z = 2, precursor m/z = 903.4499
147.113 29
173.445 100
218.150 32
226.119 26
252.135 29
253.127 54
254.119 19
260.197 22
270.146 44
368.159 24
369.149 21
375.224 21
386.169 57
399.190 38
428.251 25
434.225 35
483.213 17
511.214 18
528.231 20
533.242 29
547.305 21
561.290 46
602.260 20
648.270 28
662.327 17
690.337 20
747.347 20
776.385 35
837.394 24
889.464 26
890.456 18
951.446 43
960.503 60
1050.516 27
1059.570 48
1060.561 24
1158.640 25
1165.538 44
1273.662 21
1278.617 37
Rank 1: NK[+27.9949]DFDVVAINDLTDAK (prob. 65%) / [+27.9949]-NKDFDVVAINDLTDAK (prob. 25%)
Same sequence; the site is what is uncertain.
Source protein: Glyceraldehyde-3-phosphate dehydrogenase (gap, D5RAR0)
Taxon: Fusobacterium nucleatum
Neutral mass: 1804.885 Da
Annotation, assuming the first:
m/z 147.113: y1
m/z 218.150: y2
m/z 434.225: y4
m/z 547.305: y5
m/z 776.385: y7
m/z 889.464: y8
m/z 960.503: y9
m/z 1059.570: y10
m/z 1158.640: y11
m/z 1273.662: y12
m/z 386.169: b3
m/z 533.242: b4
m/z 648.270: b5
m/z 253.127: b2-H2O
m/z 368.159: b3-H2O

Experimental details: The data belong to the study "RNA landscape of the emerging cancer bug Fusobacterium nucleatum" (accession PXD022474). Sample organism: Fusobacterium nucleatum subsp. nucleatum ATCC 23726. Proteolysis: trypsin. Spectra were recorded on Orbitrap Fusion using HCD fragmentation.